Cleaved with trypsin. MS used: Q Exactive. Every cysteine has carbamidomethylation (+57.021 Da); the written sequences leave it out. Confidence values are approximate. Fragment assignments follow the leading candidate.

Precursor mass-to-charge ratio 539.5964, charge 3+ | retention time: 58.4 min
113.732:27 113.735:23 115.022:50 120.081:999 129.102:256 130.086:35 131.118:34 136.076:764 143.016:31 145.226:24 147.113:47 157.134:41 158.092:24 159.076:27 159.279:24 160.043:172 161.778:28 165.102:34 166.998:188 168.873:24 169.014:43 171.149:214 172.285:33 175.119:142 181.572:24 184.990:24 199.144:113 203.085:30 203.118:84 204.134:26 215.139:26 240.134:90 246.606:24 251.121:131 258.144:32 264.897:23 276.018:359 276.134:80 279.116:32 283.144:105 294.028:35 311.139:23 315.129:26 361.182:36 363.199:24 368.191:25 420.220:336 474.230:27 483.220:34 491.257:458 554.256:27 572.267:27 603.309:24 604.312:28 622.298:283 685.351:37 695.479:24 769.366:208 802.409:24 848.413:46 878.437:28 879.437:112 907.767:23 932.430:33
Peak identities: y1 (175.12) | y3 (363.20) | y4 (420.22) | y5 (491.26) | y6 (622.30) | y7 (769.37) | y8 (932.43) | b2 (258.14) | b4 2+ (251.12) | b5 (572.27) | b6 (685.35) | b7 (848.41) | y1-NH3 (158.09) | y5-NH3 (474.23) | b2-H2O (240.13) | b3-H2O (368.19) | b4-H2O (483.22) | b5-H2O (554.26) | internal GT (159.08) | internal MA (203.09) | internal FM (279.12) | internal YF-CO (283.14) | internal YF (311.14) | internal QDA (315.13) | imm. F (120.08) | imm. Y (136.08)
Sequences that fit:
* EKQDAIYFMAGTSR - 0.99
PTMs: none
Chemical formula: C70H109N19O23S
Precursor error: +0.6 ppm
Cleavages seen: 10 of 13
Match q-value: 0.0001
Neutral mass: 1615.767 Da
Order not shown by the fragments: E1-K2, Q3-D4, T12-S13